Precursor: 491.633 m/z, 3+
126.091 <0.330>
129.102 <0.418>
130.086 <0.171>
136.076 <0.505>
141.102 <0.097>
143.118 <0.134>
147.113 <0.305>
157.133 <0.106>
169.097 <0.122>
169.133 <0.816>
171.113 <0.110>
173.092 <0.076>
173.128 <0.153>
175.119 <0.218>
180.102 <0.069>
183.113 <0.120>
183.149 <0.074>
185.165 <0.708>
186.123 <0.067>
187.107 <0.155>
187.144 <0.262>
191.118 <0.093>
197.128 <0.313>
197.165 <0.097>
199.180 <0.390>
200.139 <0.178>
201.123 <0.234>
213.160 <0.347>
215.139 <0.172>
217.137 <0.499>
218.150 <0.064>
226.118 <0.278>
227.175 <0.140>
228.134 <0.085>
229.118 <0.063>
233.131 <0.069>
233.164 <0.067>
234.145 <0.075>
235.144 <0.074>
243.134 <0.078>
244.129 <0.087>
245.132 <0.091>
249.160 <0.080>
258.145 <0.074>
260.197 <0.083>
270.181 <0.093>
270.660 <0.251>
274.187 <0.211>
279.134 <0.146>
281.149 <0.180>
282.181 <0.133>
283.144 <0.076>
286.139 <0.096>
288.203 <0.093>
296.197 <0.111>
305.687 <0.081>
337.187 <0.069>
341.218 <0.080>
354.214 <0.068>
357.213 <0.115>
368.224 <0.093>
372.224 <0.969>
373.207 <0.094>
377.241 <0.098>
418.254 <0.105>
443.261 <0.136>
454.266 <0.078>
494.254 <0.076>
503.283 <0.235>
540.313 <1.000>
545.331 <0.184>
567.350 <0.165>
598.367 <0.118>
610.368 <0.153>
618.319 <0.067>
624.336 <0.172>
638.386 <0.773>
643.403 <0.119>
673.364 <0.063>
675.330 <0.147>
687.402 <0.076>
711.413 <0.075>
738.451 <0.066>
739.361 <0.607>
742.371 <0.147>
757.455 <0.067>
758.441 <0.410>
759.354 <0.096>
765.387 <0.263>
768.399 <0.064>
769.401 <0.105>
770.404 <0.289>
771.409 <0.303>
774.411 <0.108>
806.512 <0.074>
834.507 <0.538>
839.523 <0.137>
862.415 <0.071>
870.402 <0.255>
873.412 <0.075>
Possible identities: {"KVEPIAPVVPAPQK": 0.99}
Theoretical neutral mass: 1471.8762 Da
Matched intensity: 29%
Backbone bonds with an ion: 10 of 13
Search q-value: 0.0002
Observed mass: 1471.877 Da
Residues the ladder does not order: K1-E3, P12-Q13
Fragment matches: y1 147.11 | y3 372.22 | y4 443.26 | y5 540.31 | y5 2+ 270.66 | y7 738.45 | y8 2+ 418.25 | b3 357.21 | b4 454.27 | b5 567.35 | b6 638.39 | b7 2+ 368.22 | b8 834.51 | y1-H2O 129.10 | y1-NH3 130.09 | y2-NH3 258.15 | y3-H2O 354.21 | a8 806.51 | internal PIA 282.18 | internal PVV 296.20

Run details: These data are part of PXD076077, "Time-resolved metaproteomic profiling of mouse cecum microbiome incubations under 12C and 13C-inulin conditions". Digestion: trypsin. MS/MS on Orbitrap Fusion, fragmentation by HCD.